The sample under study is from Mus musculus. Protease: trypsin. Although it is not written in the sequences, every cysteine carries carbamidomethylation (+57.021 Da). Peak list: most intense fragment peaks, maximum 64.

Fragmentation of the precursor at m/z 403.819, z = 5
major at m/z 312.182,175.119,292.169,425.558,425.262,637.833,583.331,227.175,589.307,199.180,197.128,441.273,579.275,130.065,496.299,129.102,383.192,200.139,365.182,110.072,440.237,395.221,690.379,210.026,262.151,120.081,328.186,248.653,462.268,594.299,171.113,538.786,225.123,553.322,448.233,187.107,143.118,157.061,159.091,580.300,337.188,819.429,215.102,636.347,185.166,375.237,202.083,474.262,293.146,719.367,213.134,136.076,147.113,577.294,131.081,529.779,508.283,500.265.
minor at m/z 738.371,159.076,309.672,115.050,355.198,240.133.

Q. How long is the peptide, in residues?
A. 17 amino acid residues.

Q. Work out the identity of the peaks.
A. imm(H) = 110.07 | y1 = 175.12 | internal VS = 187.11 | a2 = 199.18 | internal SN = 202.08 | internal VD = 215.10 | b2 = 227.18 | internal LVD = 328.19 | y10^3+ = 425.56 | y3 = 440.24 | b4 = 441.27 | y7^2+ = 474.26 | y8-18^2+ = 529.78 | y8^2+ = 538.79 | y4 = 553.32 | y9-18^2+ = 580.30 | y9^2+ = 589.31 | y10^2+ = 637.83 | y5 = 690.38 | y12^2+ = 738.37 | y6 = 819.43

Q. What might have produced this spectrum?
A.
* ILVDVSNPTEKEHLQHR - 0.99